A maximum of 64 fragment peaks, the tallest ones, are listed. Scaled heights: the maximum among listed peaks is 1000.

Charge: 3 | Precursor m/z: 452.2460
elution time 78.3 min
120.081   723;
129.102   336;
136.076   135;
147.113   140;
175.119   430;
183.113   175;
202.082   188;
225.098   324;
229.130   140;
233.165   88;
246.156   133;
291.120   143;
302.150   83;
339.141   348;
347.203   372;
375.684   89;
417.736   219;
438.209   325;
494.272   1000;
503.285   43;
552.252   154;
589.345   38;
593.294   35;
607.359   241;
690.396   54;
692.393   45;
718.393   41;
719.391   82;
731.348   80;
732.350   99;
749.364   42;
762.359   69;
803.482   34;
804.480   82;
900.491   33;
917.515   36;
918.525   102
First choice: HSNVNLT(-h2o)IFTAR (0.90)
Molecular formula: C60H95N19O17; Calculated mass: 1353.7153 Da; Mass error: +0.6 ppm; Cleavages seen: 10 of 11; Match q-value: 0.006; Measured neutral mass: 1353.716 Da; Order not fixed by the main ion series: H1-S2
Identified fragments:
120.08 → imm(F)
175.12 → y1
202.08 → internal SN
225.10 → b2
229.13 → y2-NH3
246.16 → y2
339.14 → b3
347.20 → y3
438.21 → b4
494.27 → y4
552.25 → b5
589.35 → y5-H2O
607.36 → y5
690.40 → y6
731.35 → b7-NH3
803.48 → y7
900.49 → y8-NH3
917.52 → y8

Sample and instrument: Taxonomy: Homo sapiens. Experimental condition: strain: MDA-MB-231; material: cell lysate; extract: RNA pull-down with biotinylated antisense probe, on-bead tryptic digest. Proteins were cut into peptides with trypsin. The measurements used Orbitrap Exploris 480 as the mass spectrometer and HCD for fragmentation.